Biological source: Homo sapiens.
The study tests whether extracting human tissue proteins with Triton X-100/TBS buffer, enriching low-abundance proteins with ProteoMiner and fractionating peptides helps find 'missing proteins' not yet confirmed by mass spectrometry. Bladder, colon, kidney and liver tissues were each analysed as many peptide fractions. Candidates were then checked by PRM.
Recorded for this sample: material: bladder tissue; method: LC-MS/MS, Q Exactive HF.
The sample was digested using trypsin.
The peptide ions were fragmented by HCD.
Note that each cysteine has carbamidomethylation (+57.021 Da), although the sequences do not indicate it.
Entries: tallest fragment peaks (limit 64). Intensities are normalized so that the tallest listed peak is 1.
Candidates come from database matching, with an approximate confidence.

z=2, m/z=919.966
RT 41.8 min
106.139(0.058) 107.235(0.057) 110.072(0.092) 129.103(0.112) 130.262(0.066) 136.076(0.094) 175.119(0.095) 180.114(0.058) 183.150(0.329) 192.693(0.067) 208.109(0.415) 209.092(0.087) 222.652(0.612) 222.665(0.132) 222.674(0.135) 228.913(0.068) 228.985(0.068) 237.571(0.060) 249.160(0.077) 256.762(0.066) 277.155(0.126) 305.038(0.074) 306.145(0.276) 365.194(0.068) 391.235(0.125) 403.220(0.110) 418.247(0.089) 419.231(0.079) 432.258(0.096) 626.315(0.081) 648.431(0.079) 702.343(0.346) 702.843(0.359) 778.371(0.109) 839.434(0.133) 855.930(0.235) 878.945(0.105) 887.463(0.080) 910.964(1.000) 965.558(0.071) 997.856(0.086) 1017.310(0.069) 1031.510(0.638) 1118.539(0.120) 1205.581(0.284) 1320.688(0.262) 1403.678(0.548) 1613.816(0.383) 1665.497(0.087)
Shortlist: {"QPPLPTSSPGVSSGDSVAR": "99%"}
PTMs: none | Calculated mass: 1837.9170 Da | Explained intensity: 59% | Species: Homo sapiens
Peak assignments: {"y1 +R": 175.119, "y4 +SVA": 432.258, "y8": 778.371, "y11 +PGV": 1031.510, "y12 +S": 1118.539, "y13 +S": 1205.581, "y15 +PT": 1403.678, "y15^2+": 702.343, "y17 +PL": 1613.816, "y18^2+ +P": 855.930, "b2-H2O": 208.109, "b2-NH3": 209.092, "b3-NH3": 306.145, "b4-H2O": 418.247, "b4-NH3": 419.231, "b9-H2O": 887.463, "precursor-H2O^2+": 910.964, "y15^2+ isotope": 702.843}